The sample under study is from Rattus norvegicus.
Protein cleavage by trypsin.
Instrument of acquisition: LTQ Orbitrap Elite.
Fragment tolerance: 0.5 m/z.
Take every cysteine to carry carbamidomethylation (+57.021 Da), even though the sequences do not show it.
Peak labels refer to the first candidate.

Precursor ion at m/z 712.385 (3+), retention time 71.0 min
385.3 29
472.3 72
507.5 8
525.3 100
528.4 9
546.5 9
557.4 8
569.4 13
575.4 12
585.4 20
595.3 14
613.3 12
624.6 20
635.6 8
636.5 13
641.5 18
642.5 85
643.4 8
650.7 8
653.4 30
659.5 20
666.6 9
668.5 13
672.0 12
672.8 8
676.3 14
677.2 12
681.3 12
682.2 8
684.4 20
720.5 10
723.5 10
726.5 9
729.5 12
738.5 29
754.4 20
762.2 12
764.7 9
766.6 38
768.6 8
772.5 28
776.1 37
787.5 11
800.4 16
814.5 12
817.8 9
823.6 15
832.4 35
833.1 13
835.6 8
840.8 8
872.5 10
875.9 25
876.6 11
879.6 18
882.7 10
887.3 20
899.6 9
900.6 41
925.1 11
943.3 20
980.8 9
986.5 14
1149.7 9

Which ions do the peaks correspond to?
m/z 385.3: y3+
m/z 472.3: y4+
m/z 585.4: y5+
m/z 642.5: y6+
m/z 800.4: y8+
m/z 986.5: y10+
m/z 762.2: y15++
m/z 899.6: y18++
m/z 943.3: y19++
m/z 613.3: b6+
m/z 575.4: b11++
m/z 668.5: b13++
m/z 776.1: b16++
m/z 832.4: b17++
m/z 875.9: b18++
m/z 595.3: b6-H2O+
m/z 643.4: y6+ 13C

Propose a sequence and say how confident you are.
{"SYSTSSPINIVVSSAGLSPIR": "confident, 99%"}

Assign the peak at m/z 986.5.
m/z 986.5: y10+, the last 10 residues (VSSAGLSPIR), charge 1+.

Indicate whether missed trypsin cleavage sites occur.
Zero missed sites.

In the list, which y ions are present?
y3, y4, y5, y6, y8, y10, y15, y18 and y19.

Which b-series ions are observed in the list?
b6, b11, b13, b16, b17 and b18.